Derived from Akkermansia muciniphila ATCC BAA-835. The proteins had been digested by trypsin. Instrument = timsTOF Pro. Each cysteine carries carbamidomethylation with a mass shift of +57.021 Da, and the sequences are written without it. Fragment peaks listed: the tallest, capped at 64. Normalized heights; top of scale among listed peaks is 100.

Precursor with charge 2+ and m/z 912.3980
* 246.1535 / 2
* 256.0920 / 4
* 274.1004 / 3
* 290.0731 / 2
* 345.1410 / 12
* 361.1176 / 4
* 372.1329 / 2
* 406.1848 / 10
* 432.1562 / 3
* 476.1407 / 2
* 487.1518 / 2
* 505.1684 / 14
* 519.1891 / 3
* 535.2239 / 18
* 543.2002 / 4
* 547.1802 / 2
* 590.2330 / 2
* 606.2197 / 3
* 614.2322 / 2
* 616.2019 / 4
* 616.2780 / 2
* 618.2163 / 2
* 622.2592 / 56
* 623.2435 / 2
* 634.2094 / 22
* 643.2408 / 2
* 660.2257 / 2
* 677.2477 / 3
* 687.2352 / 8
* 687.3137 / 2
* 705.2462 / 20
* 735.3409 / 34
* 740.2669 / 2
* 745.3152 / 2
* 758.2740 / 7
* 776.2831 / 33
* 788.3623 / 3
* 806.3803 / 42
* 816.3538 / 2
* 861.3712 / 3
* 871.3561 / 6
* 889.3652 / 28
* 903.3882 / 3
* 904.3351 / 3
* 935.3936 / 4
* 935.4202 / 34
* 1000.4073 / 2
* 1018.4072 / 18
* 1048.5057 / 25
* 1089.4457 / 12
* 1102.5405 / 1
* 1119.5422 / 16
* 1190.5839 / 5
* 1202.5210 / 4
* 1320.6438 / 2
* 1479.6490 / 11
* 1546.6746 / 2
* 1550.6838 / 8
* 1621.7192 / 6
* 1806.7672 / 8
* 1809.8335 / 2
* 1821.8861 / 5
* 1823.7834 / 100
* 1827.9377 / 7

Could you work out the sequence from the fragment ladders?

The precursor ion at m/z 912.3980 carries charge 2+, so its neutral mass is 1822.781 Da.

With water plus a proton (19.018) as the starting point, the y ladder from the C-terminus reads:
y2 246.1535: +227.1357 = a gap, perhaps A + R, or L/I + N, or Q + V
y3 406.1848: +160.0313 = C(+57.02)
y4 535.2239: +129.0391 = E
y5 622.2592: +87.0353 = S
y6 735.3409: +113.0817 = L/I
y7 806.3803: +71.0394 = A
y8 935.4202: +129.0399 = E
y9 1048.5057: +113.0855 = L/I
y10 1119.5422: +71.0365 = A
y11 1190.5839: +71.0417 = A
y13 1479.6490: +289.0651 = a gap, perhaps C(+57.02) + E
y14 1550.6838: +71.0348 = A
y15 1621.7192: +71.0354 = A
Subtract the last y ion from the whole peptide (MH+): 202.07 = a gap, perhaps A + M, or D + S

b series read N-terminus first; origin at a proton (1.007):
b ion 274.1004: +273.0931 = a gap, perhaps S + W
b ion 345.1410: +71.0406 = A
b ion 505.1684: +160.0274 = C(+57.02)
b ion 634.2094: +129.0410 = E
b ion 705.2462: +71.0368 = A
b ion 776.2831: +71.0369 = A
b ion 889.3652: +113.0821 = L/I
b ion 1018.4072: +129.0420 = E
b ion 1089.4457: +71.0385 = A
b ion 1202.5210: +113.0753 = L/I

Sequence with mass gaps: (202.07 Da)AACEAALEALSEC(227.1357 Da). L stands for leucine or isoleucine, which have the same mass.

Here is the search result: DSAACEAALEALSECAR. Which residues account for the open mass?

Gap 202.07 -> DS (202.059)
Gap 227.1357 -> AR (227.138)
Whole peptide: calculated 1822.783 Da, measured 1822.781.

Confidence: secure
Annotated peaks:
ion	m/z
y2	246.1535
y3	406.1848
y4	535.2239
y5	622.2592
y6	735.3409
y7	806.3803
y8	935.4202
y9	1048.5057
y10	1119.5422
y11	1190.5839
y13	1479.6490
y14	1550.6838
y15	1621.7192
b3	274.1004
b4	345.1410
b5	505.1684
b6	634.2094
b7	705.2462
b8	776.2831
b9	889.3652
b10	1018.4072
b11	1089.4457
b12	1202.5210
y7-H2O	788.3623
b3-H2O	256.0920
b6-H2O	616.2019
b7-H2O	687.2352
b8-H2O	758.2740
b9-H2O	871.3561
b10-H2O	1000.4073
a6	606.2197
a7	677.2477
a9	861.3712
precursor-H2O++	903.3882
precursor	1823.7834
internal ACE	361.1176